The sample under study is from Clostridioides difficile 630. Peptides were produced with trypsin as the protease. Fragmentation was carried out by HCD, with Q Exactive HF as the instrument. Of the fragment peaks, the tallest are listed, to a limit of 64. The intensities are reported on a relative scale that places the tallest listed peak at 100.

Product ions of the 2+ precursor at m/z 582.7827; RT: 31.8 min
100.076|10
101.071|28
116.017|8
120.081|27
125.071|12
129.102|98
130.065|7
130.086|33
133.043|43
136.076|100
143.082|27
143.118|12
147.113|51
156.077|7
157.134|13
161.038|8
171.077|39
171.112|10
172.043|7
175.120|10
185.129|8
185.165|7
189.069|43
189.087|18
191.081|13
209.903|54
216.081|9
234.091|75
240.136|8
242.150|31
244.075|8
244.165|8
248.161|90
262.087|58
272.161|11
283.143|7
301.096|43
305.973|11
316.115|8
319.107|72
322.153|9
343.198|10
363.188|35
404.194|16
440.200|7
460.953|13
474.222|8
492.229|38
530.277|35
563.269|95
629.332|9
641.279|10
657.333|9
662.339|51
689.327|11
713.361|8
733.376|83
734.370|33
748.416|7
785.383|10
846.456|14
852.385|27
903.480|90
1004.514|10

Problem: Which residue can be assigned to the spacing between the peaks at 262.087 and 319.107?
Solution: The spacing comes out at 57.020. That corresponds to glycine (G), residue mass 57.021.

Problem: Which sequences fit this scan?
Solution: C(cam)TGLAVAEDTK
Estimated confidence: 99%

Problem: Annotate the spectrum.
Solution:
ion	m/z
y1	147.113
y2	248.161
y3	363.188
y4	492.229
y5	563.269
y6	662.339
y7	733.376
y8	846.456
y9	903.480
y10	1004.514
b2	262.087
b3	319.107
y1-H2O	129.102
y1-NH3	130.086
y4-H2O	474.222
b2-H2O	244.075
b3-H2O	301.096
a1	133.043
a2	234.091
int(GL-CO)	143.118
int(LA-CO)	157.134
int(GL)	171.112
int(LA)	185.129
int(GLA)	242.150
int(TGL)	272.161
int(AED)	316.115
int(TGLA)	343.198